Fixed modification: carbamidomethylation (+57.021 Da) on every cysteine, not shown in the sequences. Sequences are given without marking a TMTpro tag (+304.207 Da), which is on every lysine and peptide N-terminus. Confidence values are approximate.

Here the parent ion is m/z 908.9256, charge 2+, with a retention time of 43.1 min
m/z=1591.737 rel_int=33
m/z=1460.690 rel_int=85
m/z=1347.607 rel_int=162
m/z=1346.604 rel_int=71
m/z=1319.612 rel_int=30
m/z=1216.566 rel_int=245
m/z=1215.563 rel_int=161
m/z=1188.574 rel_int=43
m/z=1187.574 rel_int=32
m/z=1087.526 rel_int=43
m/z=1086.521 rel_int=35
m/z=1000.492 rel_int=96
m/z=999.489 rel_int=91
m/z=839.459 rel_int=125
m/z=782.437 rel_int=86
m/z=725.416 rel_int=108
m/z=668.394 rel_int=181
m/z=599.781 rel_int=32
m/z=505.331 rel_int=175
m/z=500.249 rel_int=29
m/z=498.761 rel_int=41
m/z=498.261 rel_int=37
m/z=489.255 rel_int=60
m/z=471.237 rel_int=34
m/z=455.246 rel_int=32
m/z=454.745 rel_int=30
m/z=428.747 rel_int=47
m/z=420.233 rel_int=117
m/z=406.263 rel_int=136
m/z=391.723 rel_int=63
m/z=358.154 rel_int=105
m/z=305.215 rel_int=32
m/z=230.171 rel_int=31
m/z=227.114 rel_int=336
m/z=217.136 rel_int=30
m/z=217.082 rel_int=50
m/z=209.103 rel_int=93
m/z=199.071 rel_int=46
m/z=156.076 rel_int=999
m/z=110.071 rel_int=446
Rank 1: TVYGGGCSEMLMAH (prob. 0.99)
Molecular formula: C70[13C]7H122N18[15N]2O24S3; Monoisotopic mass: 1815.8279 Da; Precursor mass error: +4.8 ppm; Matched intensity: 76%; Taxon: Homo sapiens; Measured neutral mass: 1815.837 Da
Fragment ions:
m/z=1591.737 rel_int=33 ion=?
m/z=1460.690 rel_int=85 ion=?
m/z=1347.607 rel_int=162 ion=?
m/z=1346.604 rel_int=71 ion=b10
m/z=1319.612 rel_int=30 ion=?
m/z=1216.566 rel_int=245 ion=?
m/z=1215.563 rel_int=161 ion=b9
m/z=1188.574 rel_int=43 ion=a9 13C
m/z=1187.574 rel_int=32 ion=a9
m/z=1087.526 rel_int=43 ion=b8 13C
m/z=1086.521 rel_int=35 ion=b8
m/z=1000.492 rel_int=96 ion=b7 13C
m/z=999.489 rel_int=91 ion=b7
m/z=839.459 rel_int=125 ion=b6
m/z=782.437 rel_int=86 ion=b5
m/z=725.416 rel_int=108 ion=b4
m/z=668.394 rel_int=181 ion=b3
m/z=599.781 rel_int=32 ion=?
m/z=505.331 rel_int=175 ion=b2
m/z=500.249 rel_int=29 ion=?
m/z=498.761 rel_int=41 ion=?
m/z=498.261 rel_int=37 ion=?
m/z=489.255 rel_int=60 ion=?
m/z=471.237 rel_int=34 ion=y4
m/z=455.246 rel_int=32 ion=?
m/z=454.745 rel_int=30 ion=?
m/z=428.747 rel_int=47 ion=?
m/z=420.233 rel_int=117 ion=?
m/z=406.263 rel_int=136 ion=b1
m/z=391.723 rel_int=63 ion=?
m/z=358.154 rel_int=105 ion=y3
m/z=305.215 rel_int=32 ion=tag ion
m/z=230.171 rel_int=31 ion=?
m/z=227.114 rel_int=336 ion=y2
m/z=217.136 rel_int=30 ion=?
m/z=217.082 rel_int=50 ion=int(SE)
m/z=209.103 rel_int=93 ion=y2-H2O
m/z=199.071 rel_int=46 ion=int(SE-H2O)
m/z=156.076 rel_int=999 ion=y1
m/z=110.071 rel_int=446 ion=H immonium

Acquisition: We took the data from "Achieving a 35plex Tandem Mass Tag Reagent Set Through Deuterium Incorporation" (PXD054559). The sample was taken from Homo sapiens. Recorded for this sample: material: cells. For digestion, trypsin was used. MS/MS fragmentation: HCD.